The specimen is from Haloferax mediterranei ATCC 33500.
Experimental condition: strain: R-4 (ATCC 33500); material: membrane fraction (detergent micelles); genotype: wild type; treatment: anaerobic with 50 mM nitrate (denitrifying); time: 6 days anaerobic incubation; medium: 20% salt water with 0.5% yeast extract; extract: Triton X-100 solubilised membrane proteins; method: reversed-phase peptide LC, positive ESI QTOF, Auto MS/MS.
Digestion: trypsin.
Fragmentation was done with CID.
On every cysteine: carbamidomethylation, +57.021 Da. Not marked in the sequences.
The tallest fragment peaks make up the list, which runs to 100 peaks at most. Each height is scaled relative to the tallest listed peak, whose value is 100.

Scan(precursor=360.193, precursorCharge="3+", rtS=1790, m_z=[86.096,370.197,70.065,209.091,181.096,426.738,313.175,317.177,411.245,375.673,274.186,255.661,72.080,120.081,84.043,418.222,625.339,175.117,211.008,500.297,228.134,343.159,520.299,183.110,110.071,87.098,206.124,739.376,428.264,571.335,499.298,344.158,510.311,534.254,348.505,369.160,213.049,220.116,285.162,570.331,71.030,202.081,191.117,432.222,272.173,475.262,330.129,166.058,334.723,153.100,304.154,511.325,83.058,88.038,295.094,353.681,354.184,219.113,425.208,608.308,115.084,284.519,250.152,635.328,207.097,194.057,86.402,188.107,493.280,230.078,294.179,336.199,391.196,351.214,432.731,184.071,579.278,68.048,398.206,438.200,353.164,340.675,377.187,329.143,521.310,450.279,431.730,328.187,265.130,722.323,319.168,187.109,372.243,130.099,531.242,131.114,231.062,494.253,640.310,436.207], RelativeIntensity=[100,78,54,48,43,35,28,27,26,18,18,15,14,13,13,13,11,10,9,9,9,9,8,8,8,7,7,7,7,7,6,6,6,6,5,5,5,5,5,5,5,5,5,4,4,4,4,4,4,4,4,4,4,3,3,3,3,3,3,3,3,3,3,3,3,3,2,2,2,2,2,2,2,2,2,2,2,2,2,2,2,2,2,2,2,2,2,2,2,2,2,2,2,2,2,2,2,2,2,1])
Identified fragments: {"immonium P": 70.065, "immonium V": 72.080, "immonium E-H2O": 84.043, "immonium L/I": 86.096, "immonium L/I isotope": 87.098, "immonium D": 88.038, "immonium H": 110.071, "y1+": 175.117, "ND-CO internal": 202.081, "y3++": 206.124, "b2-H2O+": 209.091, "LN internal": 228.134, "ND internal": 230.078, "y4++": 255.661, "y2+": 274.186, "y5++": 313.175, "y8+++": 317.177, "NDV internal": 329.143, "VHV internal": 336.199, "LND internal": 343.159, "p-H2O+++": 354.184, "y6++": 370.197, "y3+": 411.245, "y7-NH3++": 418.222, "y7++": 426.738, "y8++": 475.262, "y4-NH3+": 493.280, "y4+": 510.311, "y5-NH3+": 608.308, "y5+": 625.339, "y6+": 739.376}
What it could be:
- EPLNDVHVR: 99%
Mods: none; Calculated monoisotopic mass: 1077.5567 Da; Explained intensity: 65%; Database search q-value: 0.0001; Order not shown by the fragments: none